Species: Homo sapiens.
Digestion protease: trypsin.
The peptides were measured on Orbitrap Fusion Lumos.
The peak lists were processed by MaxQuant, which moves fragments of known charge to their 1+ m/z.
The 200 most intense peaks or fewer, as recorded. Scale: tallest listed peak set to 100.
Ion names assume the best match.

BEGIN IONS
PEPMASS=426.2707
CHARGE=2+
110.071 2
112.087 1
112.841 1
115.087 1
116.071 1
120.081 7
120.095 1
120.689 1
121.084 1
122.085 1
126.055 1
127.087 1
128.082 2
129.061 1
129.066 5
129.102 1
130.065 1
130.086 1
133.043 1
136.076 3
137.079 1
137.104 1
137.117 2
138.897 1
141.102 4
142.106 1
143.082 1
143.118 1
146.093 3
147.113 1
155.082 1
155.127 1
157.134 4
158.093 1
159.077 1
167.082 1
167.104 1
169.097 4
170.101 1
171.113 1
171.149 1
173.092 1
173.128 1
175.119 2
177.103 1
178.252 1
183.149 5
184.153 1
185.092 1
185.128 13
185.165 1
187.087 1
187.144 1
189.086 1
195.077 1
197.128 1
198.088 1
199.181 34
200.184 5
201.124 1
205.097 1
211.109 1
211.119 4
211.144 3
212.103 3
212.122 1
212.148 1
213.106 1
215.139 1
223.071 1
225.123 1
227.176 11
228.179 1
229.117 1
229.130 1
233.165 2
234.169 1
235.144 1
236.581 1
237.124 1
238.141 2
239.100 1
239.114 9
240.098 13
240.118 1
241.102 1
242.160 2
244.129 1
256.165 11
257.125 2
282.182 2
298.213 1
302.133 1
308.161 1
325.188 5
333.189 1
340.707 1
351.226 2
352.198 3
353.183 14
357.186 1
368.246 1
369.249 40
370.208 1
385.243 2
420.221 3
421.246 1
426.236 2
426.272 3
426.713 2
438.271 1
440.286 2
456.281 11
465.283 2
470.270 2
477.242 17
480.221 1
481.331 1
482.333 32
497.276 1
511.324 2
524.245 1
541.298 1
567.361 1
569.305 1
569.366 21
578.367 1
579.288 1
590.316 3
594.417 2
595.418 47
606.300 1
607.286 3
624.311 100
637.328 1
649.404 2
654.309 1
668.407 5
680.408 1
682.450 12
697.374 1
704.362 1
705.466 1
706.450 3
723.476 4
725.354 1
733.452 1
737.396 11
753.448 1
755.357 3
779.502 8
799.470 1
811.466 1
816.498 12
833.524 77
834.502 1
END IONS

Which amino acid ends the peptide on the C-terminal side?
Arginine, i.e. R.

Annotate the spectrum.
- 185.128: y1
- 256.165: y2
- 369.249: y3
- 482.333: y4
- 595.418: y5
- 298.213: y5^2+
- 723.476: y6
- 257.125: b2
- 370.208: b3
- 706.450: y6-17
- 239.114: b2-18
- 240.098: b2-17
- 352.198: b3-18
- 353.183: b3-17
- 465.283: b4-18
- 578.367: b5-18
- 649.404: b6-18
- 229.130: a2
- 426.272: parent^2+
- 240.118: b2-18 M+1
- 241.102: b2-17 M+1

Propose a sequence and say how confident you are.
#1 QQLILAR[Label:13C(6)15N(4)] - confident